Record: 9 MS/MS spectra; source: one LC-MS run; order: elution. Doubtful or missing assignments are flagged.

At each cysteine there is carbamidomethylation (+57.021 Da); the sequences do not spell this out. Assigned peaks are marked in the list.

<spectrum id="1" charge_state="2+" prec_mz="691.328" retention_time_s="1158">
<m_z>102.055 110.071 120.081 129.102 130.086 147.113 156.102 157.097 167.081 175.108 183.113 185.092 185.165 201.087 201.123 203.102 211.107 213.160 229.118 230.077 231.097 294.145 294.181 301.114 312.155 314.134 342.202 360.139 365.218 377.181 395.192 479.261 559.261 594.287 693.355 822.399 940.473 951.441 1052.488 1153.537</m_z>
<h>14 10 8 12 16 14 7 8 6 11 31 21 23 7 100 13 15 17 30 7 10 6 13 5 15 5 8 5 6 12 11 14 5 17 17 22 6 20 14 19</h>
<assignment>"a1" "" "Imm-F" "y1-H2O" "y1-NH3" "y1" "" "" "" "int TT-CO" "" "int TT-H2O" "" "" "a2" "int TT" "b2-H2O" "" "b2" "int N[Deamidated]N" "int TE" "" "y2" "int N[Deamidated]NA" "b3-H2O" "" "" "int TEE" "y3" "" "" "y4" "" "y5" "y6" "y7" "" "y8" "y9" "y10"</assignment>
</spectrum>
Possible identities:
1) EVTTEEVN[Deamidated]NAFK (95%)
Protein: Glyceraldehyde-3-phosphate dehydrogenase (gap, B5Y8H9)
Protein positions: 252-263
Taxon: Coprothermobacter proteolyticus

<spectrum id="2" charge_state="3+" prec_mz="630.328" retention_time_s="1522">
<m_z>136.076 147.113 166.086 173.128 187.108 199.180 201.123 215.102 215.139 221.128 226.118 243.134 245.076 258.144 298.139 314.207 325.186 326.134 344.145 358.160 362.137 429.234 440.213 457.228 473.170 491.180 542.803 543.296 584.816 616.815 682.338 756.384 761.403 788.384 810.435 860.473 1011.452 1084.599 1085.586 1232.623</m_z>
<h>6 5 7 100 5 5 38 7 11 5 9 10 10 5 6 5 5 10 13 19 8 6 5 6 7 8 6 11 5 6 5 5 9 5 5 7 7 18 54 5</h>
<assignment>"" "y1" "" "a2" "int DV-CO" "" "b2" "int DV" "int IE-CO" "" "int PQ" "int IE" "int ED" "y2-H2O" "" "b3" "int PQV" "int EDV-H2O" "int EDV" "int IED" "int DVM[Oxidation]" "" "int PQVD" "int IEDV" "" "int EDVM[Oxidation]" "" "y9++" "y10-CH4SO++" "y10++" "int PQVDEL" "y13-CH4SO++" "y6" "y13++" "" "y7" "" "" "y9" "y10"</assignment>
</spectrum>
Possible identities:
1) SLIEDVM[Oxidation]PQVDELKQ[Deamidated]K (80%)

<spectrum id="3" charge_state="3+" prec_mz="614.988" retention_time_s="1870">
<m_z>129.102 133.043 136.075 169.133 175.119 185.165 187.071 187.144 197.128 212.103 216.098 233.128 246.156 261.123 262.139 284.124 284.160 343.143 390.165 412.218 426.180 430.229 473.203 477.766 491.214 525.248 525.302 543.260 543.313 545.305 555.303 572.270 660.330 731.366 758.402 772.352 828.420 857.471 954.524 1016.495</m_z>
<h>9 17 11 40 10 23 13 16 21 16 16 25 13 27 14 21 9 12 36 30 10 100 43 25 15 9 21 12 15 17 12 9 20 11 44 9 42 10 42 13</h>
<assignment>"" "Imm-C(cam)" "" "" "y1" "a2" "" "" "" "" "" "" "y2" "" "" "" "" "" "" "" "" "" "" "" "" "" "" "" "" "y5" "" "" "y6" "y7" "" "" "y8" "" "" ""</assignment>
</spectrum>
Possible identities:
1) VIPNMTVVCPADAVEAR at M+1 (90%)
Protein: Transketolase central region (Cthe_2705, A3DIX5)
Protein positions: 129-145
Taxon: Acetivibrio thermocellus

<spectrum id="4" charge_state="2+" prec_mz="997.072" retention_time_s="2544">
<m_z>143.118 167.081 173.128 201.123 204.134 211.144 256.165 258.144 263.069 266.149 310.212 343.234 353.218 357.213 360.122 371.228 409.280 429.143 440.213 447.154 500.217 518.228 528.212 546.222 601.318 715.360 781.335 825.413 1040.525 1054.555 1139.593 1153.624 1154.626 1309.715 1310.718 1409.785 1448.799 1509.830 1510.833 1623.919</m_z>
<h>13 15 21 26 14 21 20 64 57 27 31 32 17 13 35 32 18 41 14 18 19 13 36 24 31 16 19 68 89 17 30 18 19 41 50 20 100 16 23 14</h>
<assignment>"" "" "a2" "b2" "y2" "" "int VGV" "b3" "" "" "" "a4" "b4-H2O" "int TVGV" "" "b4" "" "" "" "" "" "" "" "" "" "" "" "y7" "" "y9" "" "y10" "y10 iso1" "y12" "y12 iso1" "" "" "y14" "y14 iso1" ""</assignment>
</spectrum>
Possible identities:
1) SLGILTVGVVTKPFSFE[Methyl]GK (85%)
Protein: Cell division protein FtsZ (ftsZ, F4LT24)
Protein positions: 123-141
Taxon: Tepidanaerobacter acetatoxydans

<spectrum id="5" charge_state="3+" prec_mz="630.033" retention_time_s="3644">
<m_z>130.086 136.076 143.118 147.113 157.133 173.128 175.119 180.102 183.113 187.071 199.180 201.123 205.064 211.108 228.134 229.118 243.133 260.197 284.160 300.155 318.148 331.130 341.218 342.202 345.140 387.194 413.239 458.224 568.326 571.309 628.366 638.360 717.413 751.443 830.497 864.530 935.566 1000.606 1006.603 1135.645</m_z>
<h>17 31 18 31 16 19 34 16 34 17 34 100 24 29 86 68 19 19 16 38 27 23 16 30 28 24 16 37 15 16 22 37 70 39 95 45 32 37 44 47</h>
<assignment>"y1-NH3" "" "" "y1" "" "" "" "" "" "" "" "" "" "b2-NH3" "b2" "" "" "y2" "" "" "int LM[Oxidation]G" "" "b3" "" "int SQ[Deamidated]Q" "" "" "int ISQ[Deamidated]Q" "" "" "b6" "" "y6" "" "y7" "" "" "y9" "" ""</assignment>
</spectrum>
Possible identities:
1) VQLSTVLM[Oxidation]GIISQ[Deamidated]QLIK (55%)
2) VQLSTVLM[Oxidation]GIISQQ[Deamidated]LIK (40%)
These differ only in where the modification sits.
Protein: Twitching motility protein (Cthe_1106, A3DEF9)
Protein positions: 254-270
Taxon: Acetivibrio thermocellus

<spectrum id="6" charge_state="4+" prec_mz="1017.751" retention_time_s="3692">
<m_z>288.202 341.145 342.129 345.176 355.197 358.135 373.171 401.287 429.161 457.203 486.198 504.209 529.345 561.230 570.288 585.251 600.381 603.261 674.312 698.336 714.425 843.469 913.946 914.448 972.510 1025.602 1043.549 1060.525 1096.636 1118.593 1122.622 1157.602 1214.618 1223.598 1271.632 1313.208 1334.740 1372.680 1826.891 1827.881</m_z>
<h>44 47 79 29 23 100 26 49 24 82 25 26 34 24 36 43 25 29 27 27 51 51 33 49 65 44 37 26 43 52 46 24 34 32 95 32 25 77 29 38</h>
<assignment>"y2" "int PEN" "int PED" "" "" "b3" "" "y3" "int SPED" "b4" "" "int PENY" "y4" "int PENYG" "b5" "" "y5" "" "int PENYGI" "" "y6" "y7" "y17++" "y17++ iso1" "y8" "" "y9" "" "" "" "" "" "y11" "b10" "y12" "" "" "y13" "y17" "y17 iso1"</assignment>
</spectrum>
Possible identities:
1) NNEVITYELFPENYGIALASPEDLTGGNAEENAQIIR at M+3 (80%)
2) NNEVITYELFPEN[Deamidated]YGIALASPEDLTGGNAEENAQIIR at M+2 (10%)
A deamidated peptide is hard to tell from a heavier isotope of the unmodified one.
Protein: Anthranilate phosphoribosyltransferase (trpD, A3DDS8)
Protein positions: 240-276
Taxon: Acetivibrio thermocellus

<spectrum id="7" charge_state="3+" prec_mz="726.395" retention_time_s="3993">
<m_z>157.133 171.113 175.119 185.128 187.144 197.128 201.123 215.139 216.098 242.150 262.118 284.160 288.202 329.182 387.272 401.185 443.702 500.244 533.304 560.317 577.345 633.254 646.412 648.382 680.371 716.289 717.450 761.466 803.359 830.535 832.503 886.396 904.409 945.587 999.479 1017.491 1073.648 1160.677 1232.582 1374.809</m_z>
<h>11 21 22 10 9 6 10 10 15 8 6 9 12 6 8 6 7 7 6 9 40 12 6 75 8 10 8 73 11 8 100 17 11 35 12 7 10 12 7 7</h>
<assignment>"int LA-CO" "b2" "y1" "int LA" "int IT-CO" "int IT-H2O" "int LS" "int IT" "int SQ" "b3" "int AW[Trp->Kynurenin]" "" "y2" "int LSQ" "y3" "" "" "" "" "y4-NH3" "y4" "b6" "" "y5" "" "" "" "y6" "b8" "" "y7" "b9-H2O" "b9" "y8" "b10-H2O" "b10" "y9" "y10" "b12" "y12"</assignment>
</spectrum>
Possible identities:
1) AVADEM[Oxidation]GITLSQLAIAW[Trp->Kynurenin]VLR (90%)
Protein: Aldo/keto reductase (Cthe_0283, A3DC43)
Protein positions: 255-274
Taxon: Acetivibrio thermocellus

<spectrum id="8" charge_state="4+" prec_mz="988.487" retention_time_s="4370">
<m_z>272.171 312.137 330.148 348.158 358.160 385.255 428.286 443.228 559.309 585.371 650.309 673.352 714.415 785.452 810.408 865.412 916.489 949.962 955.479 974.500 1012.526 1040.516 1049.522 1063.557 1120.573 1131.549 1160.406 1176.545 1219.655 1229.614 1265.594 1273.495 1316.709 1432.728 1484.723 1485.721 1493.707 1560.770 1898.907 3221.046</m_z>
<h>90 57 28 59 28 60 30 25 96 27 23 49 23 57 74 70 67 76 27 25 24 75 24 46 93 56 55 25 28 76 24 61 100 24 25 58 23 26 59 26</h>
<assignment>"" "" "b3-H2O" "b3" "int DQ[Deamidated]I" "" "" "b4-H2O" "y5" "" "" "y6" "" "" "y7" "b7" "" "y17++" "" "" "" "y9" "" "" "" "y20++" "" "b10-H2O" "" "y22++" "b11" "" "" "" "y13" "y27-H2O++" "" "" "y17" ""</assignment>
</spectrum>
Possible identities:
1) ISM[Oxidation]IFQEPMTALNPVYTVGDQ[Deamidated]IMEAIMVHNPDISK at M+1 (90%)
Protein: Oligopeptide transport ATP-binding protein AppD (appD, B5Y897)
Protein positions: 101-135
Taxon: Coprothermobacter proteolyticus

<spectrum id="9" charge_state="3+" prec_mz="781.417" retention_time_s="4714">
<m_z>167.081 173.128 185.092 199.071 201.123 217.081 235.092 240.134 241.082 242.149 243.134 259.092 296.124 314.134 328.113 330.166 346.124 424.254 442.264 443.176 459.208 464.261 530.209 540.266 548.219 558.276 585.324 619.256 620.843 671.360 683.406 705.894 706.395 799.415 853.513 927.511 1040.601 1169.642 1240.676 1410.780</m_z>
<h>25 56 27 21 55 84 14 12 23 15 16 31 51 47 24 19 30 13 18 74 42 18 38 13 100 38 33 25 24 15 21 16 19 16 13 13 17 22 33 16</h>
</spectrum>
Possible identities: unidentified

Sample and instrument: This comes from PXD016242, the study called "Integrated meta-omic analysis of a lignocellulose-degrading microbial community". Cells separated from substrate by centrifugation, bead-beating lysis, SDS-PAGE with each lane cut into 16 slices, in-gel trypsin digestion, C18 desalting; nanoLC-MS/MS on Q Exactive, 90 min gradient, data-dependent top-10, label-free quantification. The sample: organism: SEM1b microbial consortium (Ruminiclostridium thermocellum, Coprothermobacter proteolyticus, Methanothermobacter thermautotrophicus and others); material: cells from culture; medium: spruce cellulose medium; time: 13 h. Enzymatic digestion was performed using trypsin. Precursors were fragmented using HCD; instrument: Q Exactive.